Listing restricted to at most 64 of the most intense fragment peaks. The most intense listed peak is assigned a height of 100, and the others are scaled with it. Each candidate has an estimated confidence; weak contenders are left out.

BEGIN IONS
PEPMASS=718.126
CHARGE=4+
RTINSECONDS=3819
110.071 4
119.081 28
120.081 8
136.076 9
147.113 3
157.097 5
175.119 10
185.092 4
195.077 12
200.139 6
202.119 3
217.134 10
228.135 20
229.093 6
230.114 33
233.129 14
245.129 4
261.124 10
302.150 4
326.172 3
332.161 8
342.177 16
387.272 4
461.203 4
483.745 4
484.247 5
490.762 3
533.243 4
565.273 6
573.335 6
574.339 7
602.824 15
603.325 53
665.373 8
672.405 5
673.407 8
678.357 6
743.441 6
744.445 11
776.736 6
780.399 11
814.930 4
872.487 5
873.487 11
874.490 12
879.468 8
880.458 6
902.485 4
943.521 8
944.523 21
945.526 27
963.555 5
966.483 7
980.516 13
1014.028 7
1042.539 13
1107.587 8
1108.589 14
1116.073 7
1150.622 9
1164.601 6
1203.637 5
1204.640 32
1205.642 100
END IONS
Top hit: INNLSPFGPAVMHGQGVGITVDTFNKR
ID confidence: near certain, 99%
Close rivals: none found
Theoretical neutral mass: 2868.4705 Da; Matched intensity: 23%; Bond coverage: 13 of 26; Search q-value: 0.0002; Neutral mass: 2868.475 Da; Residues the ladder does not order: I1-N2, L4-S5, P9-M12, H13-V17, G18-I19, T23-K26
Identified fragments: 228.14 is b2 | 342.18 is b3 | 980.52 is y8 | 1042.54 is y20++ | 780.40 is y6 | 175.12 is y1 | 1150.62 is y10 | 665.37 is y5 | 120.08 is imm. F | 879.47 is y7 | 332.16 is internal SPF | 1116.07 is y21++ | 1014.03 is y19++ | 200.14 is a2 | 1164.60 is y22++ | 776.74 is y22+++ | 814.93 is y15++ | 302.15 is internal PFG | 110.07 is imm. H | 490.76 is y8++
Probably co-isolated: TQPYAEAVADLVR (2+, m/z 716.88): 230.11 is b2 | 387.27 is y3 | 573.34 is y5 | 672.41 is y6 | 743.44 is y7 | 872.49 is y8 | 943.52 is y9 | 1203.64 is y11

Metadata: Cleavage enzyme: trypsin. For these measurements the instrument was Orbitrap Exploris 480 and fragmentation was done by HCD.